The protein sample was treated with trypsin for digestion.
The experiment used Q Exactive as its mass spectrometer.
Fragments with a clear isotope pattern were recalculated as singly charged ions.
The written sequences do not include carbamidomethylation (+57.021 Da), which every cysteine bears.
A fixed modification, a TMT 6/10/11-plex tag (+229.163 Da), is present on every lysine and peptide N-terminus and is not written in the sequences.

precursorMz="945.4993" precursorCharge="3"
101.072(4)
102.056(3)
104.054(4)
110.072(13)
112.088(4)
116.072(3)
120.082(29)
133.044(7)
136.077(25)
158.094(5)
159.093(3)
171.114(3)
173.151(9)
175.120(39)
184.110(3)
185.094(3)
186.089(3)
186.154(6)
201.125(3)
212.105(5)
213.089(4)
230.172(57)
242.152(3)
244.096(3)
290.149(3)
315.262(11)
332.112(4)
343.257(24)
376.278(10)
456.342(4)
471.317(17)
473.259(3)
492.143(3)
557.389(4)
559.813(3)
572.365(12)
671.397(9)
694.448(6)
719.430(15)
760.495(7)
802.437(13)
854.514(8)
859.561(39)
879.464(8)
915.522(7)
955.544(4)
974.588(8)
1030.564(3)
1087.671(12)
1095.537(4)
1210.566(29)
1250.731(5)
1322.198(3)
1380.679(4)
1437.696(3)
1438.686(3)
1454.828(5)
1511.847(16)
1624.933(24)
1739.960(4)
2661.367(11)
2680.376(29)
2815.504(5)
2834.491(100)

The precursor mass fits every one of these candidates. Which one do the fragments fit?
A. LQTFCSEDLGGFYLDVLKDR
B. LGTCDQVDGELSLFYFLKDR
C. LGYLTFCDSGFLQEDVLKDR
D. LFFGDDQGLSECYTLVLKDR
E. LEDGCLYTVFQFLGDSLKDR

Option A, LQTFCSEDLGGFYLDVLKDR.

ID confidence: very strong, 99%
Marked peaks: [(2834.491, "precursor"), (230.172, "whole tag"), (175.120, "y1"), (859.561, "y5"), (120.082, "F immonium"), (1210.566, "b8"), (136.077, "Y immonium"), (1624.933, "y12"), (343.257, "b1"), (471.317, "b2"), (1511.847, "y11"), (719.430, "b4"), (572.365, "b3"), (1087.671, "y7"), (315.262, "a1"), (879.464, "b5"), (974.588, "y6"), (133.044, "C(cam) immonium"), (760.495, "y4"), (1454.828, "y10"), (1250.731, "y8"), (158.094, "y1-NH3"), (1739.960, "y13"), (332.112, "internal SED"), (1095.537, "b7"), (101.072, "Q immonium"), (112.088, "R-NH3 immonium"), (1380.679, "b10"), (1437.696, "b11"), (171.114, "internal LG"), (102.056, "E immonium"), (492.143, "internal CSED"), (290.149, "y2")]